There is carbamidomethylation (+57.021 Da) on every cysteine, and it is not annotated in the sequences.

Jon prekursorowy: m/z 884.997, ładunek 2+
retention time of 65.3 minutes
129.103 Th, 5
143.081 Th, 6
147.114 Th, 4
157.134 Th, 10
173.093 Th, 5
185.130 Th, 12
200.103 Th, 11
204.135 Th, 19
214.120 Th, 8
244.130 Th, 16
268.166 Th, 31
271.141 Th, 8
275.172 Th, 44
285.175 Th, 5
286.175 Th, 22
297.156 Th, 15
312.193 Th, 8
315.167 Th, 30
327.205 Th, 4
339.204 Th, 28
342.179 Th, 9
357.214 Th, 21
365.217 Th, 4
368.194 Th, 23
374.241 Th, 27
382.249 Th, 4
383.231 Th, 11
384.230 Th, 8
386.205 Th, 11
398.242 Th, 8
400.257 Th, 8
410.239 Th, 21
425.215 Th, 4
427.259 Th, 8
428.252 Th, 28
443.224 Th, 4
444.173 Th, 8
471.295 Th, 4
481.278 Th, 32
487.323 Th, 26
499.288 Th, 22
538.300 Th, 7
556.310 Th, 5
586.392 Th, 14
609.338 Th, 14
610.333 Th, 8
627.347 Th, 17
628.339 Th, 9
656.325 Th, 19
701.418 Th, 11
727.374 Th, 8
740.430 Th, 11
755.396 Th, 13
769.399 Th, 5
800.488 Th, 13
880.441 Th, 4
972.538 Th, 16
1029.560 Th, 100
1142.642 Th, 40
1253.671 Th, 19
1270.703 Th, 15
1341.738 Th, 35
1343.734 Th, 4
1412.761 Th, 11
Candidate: ALTAAAQIGGDVDVLVAGK
Conf.: 99%
Next best: none close
Mods: none | Formula: C77H133N21O26 | Matched intensity: 78% | Backbone bonds with an ion: 16 of 18 | Protein's organism: Brucella abortus | Residues the ladder does not order: A1-L2, G10-D11
What each peak is:
129.103 Th, 5 y1-H2O
143.081 Th, 6 int AA
147.114 Th, 4 y1
157.134 Th, 10 a2
173.093 Th, 5 int TA
185.130 Th, 12 b2
200.103 Th, 11 int AQ
204.135 Th, 19 y2
214.120 Th, 8 int AAA
244.130 Th, 16 int TAA
268.166 Th, 31 b3-H2O
271.141 Th, 8 int AAQ
275.172 Th, 44 y3
285.175 Th, 5 ?
286.175 Th, 22 b3
297.156 Th, 15 ?
312.193 Th, 8 ?
315.167 Th, 30 int TAAA
327.205 Th, 4 ?
339.204 Th, 28 b4-H2O
342.179 Th, 9 int AAAQ
357.214 Th, 21 b4
365.217 Th, 4 ?
368.194 Th, 23 ?
374.241 Th, 27 y4
382.249 Th, 4 ?
383.231 Th, 11 ?
384.230 Th, 8 ?
386.205 Th, 11 ?
398.242 Th, 8 ?
400.257 Th, 8 a5
410.239 Th, 21 b5-H2O
425.215 Th, 4 ?
427.259 Th, 8 ?
428.252 Th, 28 b5
443.224 Th, 4 ?
444.173 Th, 8 ?
471.295 Th, 4 a6
481.278 Th, 32 b6-H2O
487.323 Th, 26 y5
499.288 Th, 22 b6
538.300 Th, 7 ?
556.310 Th, 5 ?
586.392 Th, 14 y6
609.338 Th, 14 b7-H2O
610.333 Th, 8 ?
627.347 Th, 17 b7
628.339 Th, 9 ?
656.325 Th, 19 ?
701.418 Th, 11 y7
727.374 Th, 8 ?
740.430 Th, 11 b8
755.396 Th, 13 ?
769.399 Th, 5 ?
800.488 Th, 13 y8
880.441 Th, 4 ?
972.538 Th, 16 y10
1029.560 Th, 100 y11
1142.642 Th, 40 y12
1253.671 Th, 19 y13-NH3
1270.703 Th, 15 y13
1341.738 Th, 35 y14
1343.734 Th, 4 ?
1412.761 Th, 11 ?

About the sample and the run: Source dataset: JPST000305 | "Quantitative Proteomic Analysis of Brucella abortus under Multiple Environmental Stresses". Sample source (organism): Brucella abortus. Sample details: strain: 104-M; material: cells. Proteolysis: trypsin. Instrument used: Q Exactive.